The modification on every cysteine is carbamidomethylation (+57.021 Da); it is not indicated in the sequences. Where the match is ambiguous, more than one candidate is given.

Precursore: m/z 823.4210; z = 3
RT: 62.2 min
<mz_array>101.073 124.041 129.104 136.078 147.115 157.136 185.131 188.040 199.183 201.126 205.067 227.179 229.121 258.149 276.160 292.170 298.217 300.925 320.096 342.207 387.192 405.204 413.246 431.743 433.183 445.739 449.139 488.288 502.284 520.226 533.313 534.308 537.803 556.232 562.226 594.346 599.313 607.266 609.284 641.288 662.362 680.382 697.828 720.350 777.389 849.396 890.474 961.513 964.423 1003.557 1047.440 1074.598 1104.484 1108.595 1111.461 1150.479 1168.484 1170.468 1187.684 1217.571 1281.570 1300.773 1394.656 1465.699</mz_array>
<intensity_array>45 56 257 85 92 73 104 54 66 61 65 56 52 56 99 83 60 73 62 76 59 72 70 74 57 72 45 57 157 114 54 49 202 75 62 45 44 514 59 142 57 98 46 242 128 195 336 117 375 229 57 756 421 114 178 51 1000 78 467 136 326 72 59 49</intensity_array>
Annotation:
Imm-Q 101.073
y1-H2O 129.104
Imm-Y 136.078
y1 147.115
internal IA-CO 157.136
internal IA 185.131
internal II-CO 199.183
internal IS 201.126
internal GM(+15.99) 205.067
internal II 227.179
internal DI 229.121
y2-H2O 258.149
y2 276.160
b2 292.170
internal IIA 298.217
internal GM(+15.99)D 320.096
internal DII 342.207
y3-H2O 387.192
y3 405.204
internal DIIA 413.246
internal LGM(+15.99)D 433.183
b7++ 445.739
internal GM(+15.99)DE 449.139
b8++ 502.284
b9++ 537.803
y9++ 556.232
b10++ 594.346
y5 607.266
y11++ 641.288
b5 662.362
y12++ 697.828
y6 720.350
b6 777.389
y7 849.396
b7 890.474
y8 964.423
b8 1003.557
b9 1074.598
y10-CH4SO 1104.484
y9 1111.461
y10-H2O 1150.479
y10 1168.484
b10 1187.684
y11-CH4SO 1217.571
y11 1281.570
b11 1300.773
y12 1394.656
y13 1465.699
Candidate sequences:
1) YKELQDIIAILGM(+15.99)DEISDEEK [99%]
Modified residues: oxidation on M13 | Monoisotopic mass: 2467.2040 Da | Error: +15.1 ppm | Share of listed intensity explained: 87% | Bond coverage: 16 of 20 | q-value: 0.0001 | Source protein: ATP synthase subunit beta (atpD, A0A2X0QPK8) | Position in protein: 380-400 | Taxon: Brochothrix thermosphacta

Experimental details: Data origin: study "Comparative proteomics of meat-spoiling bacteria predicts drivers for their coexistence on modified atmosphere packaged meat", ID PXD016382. Peptides were generated by digestion with trypsin. Tandem mass spectra were obtained on Q Exactive HF-X by means of HCD fragmentation.